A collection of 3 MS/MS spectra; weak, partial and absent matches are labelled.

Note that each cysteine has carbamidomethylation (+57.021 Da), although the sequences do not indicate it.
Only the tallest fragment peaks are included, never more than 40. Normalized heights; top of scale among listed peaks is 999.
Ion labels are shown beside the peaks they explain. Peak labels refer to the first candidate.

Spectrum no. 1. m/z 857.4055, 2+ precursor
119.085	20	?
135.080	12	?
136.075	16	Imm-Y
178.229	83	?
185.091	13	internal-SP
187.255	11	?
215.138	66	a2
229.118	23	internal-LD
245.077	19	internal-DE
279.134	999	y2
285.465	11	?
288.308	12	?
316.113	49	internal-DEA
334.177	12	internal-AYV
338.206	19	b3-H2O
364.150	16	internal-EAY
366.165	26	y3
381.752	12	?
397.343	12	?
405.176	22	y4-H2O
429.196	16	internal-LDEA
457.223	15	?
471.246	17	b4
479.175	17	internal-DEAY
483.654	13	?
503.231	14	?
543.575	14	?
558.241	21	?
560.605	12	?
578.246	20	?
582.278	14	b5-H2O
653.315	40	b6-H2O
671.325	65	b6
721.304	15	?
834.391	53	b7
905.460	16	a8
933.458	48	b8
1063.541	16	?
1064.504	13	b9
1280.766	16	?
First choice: EILDEAYVMAGVGSPY
Match confidence: good, 90%
Mods: none
Molecular formula: C77H116N16O26S
Calculated mass: 1712.7967 Da
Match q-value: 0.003
Protein's organism: Homo sapiens
Measured neutral mass: 1712.796 Da
Residues whose order the peaks leave open: E1-D4, E5-A6, A10-G13, P15-Y16

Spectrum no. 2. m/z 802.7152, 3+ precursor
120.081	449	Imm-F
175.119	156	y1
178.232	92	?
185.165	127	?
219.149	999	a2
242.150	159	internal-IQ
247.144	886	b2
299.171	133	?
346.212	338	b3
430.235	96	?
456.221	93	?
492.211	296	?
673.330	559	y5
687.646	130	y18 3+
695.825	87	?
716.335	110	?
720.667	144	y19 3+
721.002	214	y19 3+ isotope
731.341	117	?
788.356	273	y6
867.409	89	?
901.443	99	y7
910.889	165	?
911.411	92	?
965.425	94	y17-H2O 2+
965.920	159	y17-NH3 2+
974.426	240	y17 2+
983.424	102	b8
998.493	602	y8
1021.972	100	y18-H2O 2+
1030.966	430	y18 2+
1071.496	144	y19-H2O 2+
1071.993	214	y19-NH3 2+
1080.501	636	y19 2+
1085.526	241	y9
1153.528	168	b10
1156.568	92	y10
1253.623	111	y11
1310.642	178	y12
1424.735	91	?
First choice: FVVIQNEDLGPASPLDSTFYR with a calcium ion in place of two protons (+37.947 Da); the site is not settled
Match confidence: good, 90%
Protein's organism: Homo sapiens
Measured neutral mass: 2405.124 Da

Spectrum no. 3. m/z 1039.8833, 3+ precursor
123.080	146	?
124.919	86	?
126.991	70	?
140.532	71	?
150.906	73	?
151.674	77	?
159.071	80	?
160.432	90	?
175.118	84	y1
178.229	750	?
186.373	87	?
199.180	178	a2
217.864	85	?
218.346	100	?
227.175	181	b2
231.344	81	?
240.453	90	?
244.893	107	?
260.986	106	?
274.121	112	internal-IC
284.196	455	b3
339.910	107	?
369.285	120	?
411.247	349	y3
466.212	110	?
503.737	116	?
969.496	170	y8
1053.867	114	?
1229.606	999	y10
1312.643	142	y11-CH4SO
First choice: LLGICLTSTVQLVTQLM[+15.9949]PYGCLLDHVR selected as M+1
Match confidence: tentative, 60%
Measured neutral mass: 3116.628 Da (M+1 peak)

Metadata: Organism: Homo sapiens. ErbB2 immunoprecipitation, SDS-PAGE, ~185 kDa band excised, reduced, alkylated, in-gel trypsin digestion; nanoLC C18 on Orbitrap Fusion Lumos, top-10 DDA with HexNAc oxonium ion (m/z 204.087) triggered stepped HCD and CID. Sample details: material: ErbB2 immunoprecipitate, gel band. Protein cleavage by trypsin. The fragments were produced by HCD.